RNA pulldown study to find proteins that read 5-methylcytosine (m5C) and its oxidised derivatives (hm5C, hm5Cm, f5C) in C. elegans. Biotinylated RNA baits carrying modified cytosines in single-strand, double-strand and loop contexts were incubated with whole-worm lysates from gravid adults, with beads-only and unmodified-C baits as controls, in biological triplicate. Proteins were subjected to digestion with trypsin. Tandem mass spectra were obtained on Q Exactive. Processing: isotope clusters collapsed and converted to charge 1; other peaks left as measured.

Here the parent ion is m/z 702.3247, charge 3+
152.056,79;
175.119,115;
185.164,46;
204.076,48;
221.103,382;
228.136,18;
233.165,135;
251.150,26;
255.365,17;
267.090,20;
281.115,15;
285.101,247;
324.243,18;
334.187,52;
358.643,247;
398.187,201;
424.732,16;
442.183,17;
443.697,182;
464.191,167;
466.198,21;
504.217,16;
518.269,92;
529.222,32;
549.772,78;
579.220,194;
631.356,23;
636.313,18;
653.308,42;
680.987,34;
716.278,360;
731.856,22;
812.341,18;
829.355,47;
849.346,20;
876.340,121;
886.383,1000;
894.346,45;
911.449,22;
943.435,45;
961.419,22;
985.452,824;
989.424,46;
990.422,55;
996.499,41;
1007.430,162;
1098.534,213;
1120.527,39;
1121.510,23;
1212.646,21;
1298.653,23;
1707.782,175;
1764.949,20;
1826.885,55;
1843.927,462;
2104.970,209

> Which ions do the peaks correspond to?
175.119	y1
221.103	b2-CH4SO
251.150	int HL
267.090	b2-H2O
285.101	b2
334.187	b3-CH4SO
358.643	y5²⁺
398.187	b3
443.697	y7²⁺
464.191	y3
504.217	b8²⁺
529.222	b4
549.772	y9²⁺
579.220	y4
680.987	p-CH4SO³⁺
716.278	y5
812.341	y6-NH3
829.355	y6
876.340	b7-H2O
886.383	y7
894.346	b7
943.435	b8-CH4SO
985.452	y8
989.424	b8-H2O
990.422	b8-H2O 13C
1007.430	b8
1098.534	y9
1120.527	b9
1298.653	y11
1707.782	y14
2104.970	p

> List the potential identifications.
M[Oxidation]HLMDYSLLVGIHDC[Carbamidomethyl]ER [0.98]

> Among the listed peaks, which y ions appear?
y1, y3, y4, y5, y6, y7, y8, y9, y11 and y14.

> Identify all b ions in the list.
b2, b3, b4, b7, b8 and b9.

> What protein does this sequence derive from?
1-phosphatidylinositol-5-phosphate 4-kinase (ppk-2, Q9BL73), residues 266 to 282.

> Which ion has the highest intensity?
m/z 886.383 is y7: the last 7 residues (GIHDCER), charge 1+.